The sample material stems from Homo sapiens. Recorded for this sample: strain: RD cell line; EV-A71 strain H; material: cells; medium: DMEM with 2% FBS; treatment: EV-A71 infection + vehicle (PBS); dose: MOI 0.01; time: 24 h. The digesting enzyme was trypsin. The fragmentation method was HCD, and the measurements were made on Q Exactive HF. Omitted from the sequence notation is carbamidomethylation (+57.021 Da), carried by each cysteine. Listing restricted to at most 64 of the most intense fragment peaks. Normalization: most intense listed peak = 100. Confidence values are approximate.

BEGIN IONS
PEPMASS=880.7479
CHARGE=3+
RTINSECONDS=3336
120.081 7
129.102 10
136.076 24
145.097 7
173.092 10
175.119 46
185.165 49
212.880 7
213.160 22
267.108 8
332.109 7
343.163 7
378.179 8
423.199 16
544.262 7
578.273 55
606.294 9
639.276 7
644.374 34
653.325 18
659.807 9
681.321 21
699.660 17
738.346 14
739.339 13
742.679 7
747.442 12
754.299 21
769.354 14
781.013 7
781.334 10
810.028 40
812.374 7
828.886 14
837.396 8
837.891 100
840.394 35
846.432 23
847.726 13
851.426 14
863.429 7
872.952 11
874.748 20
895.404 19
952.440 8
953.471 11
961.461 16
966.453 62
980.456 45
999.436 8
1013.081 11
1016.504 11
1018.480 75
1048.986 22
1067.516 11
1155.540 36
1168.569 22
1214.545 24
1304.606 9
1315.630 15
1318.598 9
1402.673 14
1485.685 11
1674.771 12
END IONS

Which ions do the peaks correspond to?
175.119 (y1 +R) | 644.374 (y5) | 846.432 (y7 +SD) | 961.461 (y8 +D) | 1018.480 (y9 +G) | 1155.540 (y10 +H) | 578.273 (y10++) | 1318.598 (y11 +Y) | 659.807 (y11++) | 1674.771 (y15) | 837.891 (y15++) | 895.404 (y16++ +D) | 980.456 (y18++ +GI) | 1048.986 (y19++ +H) | 781.013 (y21+++ +DE) | 1214.545 (y22++ +S) | 810.028 (y22+++) | 847.726 (y23+++ +I) | 213.160 (b2 +VI) | 544.262 (b5 +SDE) | 681.321 (b6 +H) | 738.346 (b7 +G) | 851.426 (b8 +I) | 966.453 (b9 +D) | 1485.685 (b14) | 840.394 (b16++ +HG) | 828.886 (y15-H2O++) | 1304.606 (b13-H2O) | 185.165 (a2) | 653.325 (a6) | 874.748 (p-H2O+++) | 267.108 (internal EH) | 332.109 (internal SDE) | 423.199 (internal HGID) | 136.076 (imm. Y)

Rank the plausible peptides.
1. VISDEHGIDPTGTYHGDSDLQLDR [99%]